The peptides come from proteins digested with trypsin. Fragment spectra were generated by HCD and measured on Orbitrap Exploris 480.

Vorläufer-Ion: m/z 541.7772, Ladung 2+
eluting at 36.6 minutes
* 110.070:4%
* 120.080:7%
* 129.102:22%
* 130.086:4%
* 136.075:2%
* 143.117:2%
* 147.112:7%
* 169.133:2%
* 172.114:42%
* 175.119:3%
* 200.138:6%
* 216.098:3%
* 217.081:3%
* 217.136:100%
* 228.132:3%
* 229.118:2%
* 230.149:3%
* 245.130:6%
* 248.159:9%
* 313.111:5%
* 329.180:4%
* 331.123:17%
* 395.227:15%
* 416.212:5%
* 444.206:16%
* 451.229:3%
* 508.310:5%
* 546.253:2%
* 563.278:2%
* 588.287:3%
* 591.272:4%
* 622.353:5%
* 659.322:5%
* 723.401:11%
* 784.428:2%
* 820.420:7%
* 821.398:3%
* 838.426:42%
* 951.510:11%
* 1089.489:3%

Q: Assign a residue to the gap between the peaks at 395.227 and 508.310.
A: Taking the difference yields 113.083, in agreement with leucine or isoleucine (L/I), residue mass 113.084.

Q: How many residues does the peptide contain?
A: A total of 9 residues.

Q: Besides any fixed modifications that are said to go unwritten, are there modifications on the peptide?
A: No, none.

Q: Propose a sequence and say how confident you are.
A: MIDTNLFTK - 0.99

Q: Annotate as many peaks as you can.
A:
  120.080 imm. F
  129.102 y1-H2O
  130.086 y1-NH3
  147.112 y1
  200.138 NL-CO internal
  216.098 TN internal
  217.081 DT internal
  217.136 a2
  228.132 NL internal
  229.118 ID internal
  230.149 y2-H2O
  245.130 b2
  248.159 y2
  313.111 DTN-H2O internal
  329.180 TNL internal
  331.123 DTN internal
  395.227 y3
  444.206 IDTN internal
  508.310 y4
  622.353 y5
  723.401 y6
  820.420 y7-H2O
  821.398 y7-NH3
  838.426 y7
  951.510 y8

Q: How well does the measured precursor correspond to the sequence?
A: The deviation from the calculated m/z of 541.7812 is -7.3 ppm.

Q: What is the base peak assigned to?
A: The peak at m/z 217.136 belongs to a2, i.e. the first 2 residues (MI), charge 1+, minus CO.

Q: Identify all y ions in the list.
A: y1, y2, y3, y4, y5, y6, y7 and y8.

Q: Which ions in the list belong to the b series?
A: b2.